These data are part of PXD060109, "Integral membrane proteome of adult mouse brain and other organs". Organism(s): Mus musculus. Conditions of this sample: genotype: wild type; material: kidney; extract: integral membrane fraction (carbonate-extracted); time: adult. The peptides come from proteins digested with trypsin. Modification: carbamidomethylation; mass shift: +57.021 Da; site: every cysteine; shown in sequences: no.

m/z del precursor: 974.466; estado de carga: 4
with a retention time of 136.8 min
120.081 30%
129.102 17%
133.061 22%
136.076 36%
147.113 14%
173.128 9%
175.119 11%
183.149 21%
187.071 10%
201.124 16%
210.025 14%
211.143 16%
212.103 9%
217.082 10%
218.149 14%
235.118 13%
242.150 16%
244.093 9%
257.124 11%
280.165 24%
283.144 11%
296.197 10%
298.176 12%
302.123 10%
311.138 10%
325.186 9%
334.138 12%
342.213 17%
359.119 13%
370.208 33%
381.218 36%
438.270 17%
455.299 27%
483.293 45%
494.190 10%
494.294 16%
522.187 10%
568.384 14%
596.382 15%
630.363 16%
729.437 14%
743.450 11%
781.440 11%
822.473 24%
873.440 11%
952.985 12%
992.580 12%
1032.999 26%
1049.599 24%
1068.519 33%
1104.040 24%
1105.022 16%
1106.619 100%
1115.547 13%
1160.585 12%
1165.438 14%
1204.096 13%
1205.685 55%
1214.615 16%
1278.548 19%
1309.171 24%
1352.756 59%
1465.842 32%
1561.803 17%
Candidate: DEGGYFYFGELPLSLAACTNQPHIVNYLTENPHK
Est. probability: 90%
Molecular formula: C177H256N44O54S
Intensity explained: 33%
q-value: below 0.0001
From protein: Transient receptor potential cation channel subfamily V member 4 (Trpv4, Q9EPK8)
Precursor neutral mass: 3893.835 Da
Order not fixed by the main ion series: D1-G4, F6-E10, P12-L13, T19-Q21, P22-I24, N26-H33
Peak identities:
120.081	Imm-F
129.102	y1-H2O
136.076	Imm-Y
147.113	y1
217.082	a2
244.093	internal-EGG
280.165	internal-PLS-H2O
298.176	internal-PLS
334.138	internal-FGE
359.119	b4
494.190	a5
522.187	b5
952.985	y16 2+
1032.999	y17 2+
1068.519	y18 2+
1104.040	y19 2+
1115.547	y9
1160.585	y20 2+
1165.438	b10
1204.096	y21 2+
1214.615	y10
1278.548	b11
1309.171	y23 2+
1561.803	y13
Probably co-isolated: IAGAGLLFVGGGIGGTILYAK (2+, m/z 974.57): y2 218.149, b3 242.150, b5 370.208, b6 483.293, y4 494.294, b8 743.450, y8 822.473, y10 992.580, y11 1049.599, y12 1106.619, y13 1205.685, y14 1352.756, y15 1465.842